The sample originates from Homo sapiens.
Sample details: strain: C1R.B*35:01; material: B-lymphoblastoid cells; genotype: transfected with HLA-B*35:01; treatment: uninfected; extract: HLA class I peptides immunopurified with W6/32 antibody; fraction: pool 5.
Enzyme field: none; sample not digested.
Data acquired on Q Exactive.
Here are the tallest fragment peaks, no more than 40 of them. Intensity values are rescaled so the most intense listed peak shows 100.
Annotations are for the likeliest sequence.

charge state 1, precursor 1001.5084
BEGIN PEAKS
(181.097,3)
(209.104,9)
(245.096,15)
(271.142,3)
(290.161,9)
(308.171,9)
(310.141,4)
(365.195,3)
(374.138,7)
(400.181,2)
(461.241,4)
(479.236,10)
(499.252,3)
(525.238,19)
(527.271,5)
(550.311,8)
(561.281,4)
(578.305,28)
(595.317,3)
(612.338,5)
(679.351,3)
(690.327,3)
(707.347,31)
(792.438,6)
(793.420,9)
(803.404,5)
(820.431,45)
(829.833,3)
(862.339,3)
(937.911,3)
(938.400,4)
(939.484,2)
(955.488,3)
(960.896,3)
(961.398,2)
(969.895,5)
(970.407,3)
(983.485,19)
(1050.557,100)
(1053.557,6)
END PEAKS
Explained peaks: b2 = 209.10; VGN internal = 271.14; b3 = 308.17; b4 = 365.20; GNVE internal = 400.18; b5 = 479.24; a6 = 550.31; b6-NH3 = 561.28; b6 = 578.31; a7 = 679.35; b7-NH3 = 690.33; b7 = 707.35; a8 = 792.44; b8-NH3 = 803.40; b8 = 820.43; precursor-H2O = 983.49
Ranking:
1) HAVGNVELY (confidence 99%)
Cleavages seen: 7 of 8
From protein: Kynureninase (KYNU, Q16719)
Precursor neutral mass: 1000.501 Da
Order not fixed by the main ion series: H1-A2